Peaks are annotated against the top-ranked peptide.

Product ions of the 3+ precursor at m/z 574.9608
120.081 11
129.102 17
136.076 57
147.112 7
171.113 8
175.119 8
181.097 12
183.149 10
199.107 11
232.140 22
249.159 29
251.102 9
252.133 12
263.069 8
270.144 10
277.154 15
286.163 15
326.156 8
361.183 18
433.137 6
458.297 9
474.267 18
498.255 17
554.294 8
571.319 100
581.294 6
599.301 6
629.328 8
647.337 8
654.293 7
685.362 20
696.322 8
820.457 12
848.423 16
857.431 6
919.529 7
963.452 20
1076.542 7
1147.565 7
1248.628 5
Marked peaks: 175.12 [y1 +R], 232.14 [y2 +G], 361.18 [y3 +E], 181.10 [y3++], 474.27 [y4 +I], 571.32 [y5 +P], 286.16 [y5++], 685.36 [y6 +N], 848.42 [y7 +Y], 963.45 [y8 +D], 1076.54 [y9 +I], 1147.57 [y10 +A], 1248.63 [y11 +T], 277.15 [b2 +LY], 647.34 [b6], 554.29 [y5-NH3], 629.33 [b6-H2O], 857.43 [b8-H2O], 249.16 [a2], 171.11 [internal TP-CO], 199.11 [internal TP], 252.13 [internal PTA-H2O], 270.14 [internal PTA], 498.26 [internal PTAID], 136.08 [immonium Y]
Suggested sequence: LYTPTAIDYNPIEGR
Estimated probability: 99%
Chemical formula: C78H119N19O25; Precursor mass error: -1.1 ppm; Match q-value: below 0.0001; Measured neutral mass: 1721.861 Da

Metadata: Sample species: Mytilus edulis. Sample conditions: material: digestive gland mitochondria; extract: phosphoprotein enrichment; treatment: hypoxia-reoxygenation (10 min anoxia, 15 min reoxygenation). The digesting enzyme was trypsin. Measured on Q Exactive.